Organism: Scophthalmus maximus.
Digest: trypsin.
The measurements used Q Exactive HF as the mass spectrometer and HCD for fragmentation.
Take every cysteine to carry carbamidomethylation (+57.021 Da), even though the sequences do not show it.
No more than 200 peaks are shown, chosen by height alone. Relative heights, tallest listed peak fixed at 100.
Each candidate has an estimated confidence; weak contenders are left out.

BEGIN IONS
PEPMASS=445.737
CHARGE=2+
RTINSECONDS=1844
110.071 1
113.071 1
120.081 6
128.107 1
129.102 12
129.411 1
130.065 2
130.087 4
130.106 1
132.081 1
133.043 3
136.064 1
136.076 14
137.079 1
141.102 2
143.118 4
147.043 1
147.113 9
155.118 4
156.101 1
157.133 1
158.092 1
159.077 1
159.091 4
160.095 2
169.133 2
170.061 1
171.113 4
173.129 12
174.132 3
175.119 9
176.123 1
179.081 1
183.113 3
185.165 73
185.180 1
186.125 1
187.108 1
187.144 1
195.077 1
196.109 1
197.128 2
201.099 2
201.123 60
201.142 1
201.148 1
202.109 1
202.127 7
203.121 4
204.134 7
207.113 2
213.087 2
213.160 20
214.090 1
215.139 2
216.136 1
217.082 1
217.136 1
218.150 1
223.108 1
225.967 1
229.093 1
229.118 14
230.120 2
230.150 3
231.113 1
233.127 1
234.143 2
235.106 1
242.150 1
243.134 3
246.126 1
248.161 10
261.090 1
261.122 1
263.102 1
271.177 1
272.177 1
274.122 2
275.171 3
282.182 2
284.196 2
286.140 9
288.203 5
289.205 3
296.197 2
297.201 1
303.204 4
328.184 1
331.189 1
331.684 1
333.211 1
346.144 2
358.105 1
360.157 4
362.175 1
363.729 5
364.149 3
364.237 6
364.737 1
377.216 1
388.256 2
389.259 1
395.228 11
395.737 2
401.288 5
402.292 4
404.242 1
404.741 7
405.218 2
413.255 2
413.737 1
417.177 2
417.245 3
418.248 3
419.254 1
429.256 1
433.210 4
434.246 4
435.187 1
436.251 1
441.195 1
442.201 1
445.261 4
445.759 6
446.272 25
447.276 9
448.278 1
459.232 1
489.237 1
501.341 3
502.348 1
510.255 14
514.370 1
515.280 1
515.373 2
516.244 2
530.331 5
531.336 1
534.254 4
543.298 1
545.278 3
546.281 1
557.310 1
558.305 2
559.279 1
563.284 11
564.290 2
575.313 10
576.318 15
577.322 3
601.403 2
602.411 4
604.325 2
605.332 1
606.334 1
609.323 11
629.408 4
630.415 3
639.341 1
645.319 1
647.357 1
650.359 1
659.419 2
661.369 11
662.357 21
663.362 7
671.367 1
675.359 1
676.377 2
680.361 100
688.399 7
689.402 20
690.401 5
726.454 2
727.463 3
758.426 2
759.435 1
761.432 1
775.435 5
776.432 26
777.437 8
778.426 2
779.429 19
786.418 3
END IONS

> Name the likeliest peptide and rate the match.
DLVEMVGK
Chance of being right: 99%

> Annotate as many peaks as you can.
* 201.12 = a2
* 662.36 = y6
* 229.12 = b2
* 129.10 = y1-18
* 563.28 = y5
* 147.11 = y1
* 663.36 = y6 isotope
* 204.13 = y2
* 775.44 = y7
* 434.25 = y4
* 303.20 = y3
* 130.09 = y1-17
* 545.28 = y5-18
* 564.29 = y5 isotope
* 230.12 = b2 isotope
* 186.13 = y2-18
* 328.18 = b3
* 187.11 = y2-17
* 645.32 = y6-17
* 546.28 = y5-18 isotope
* 331.68 = y6^2+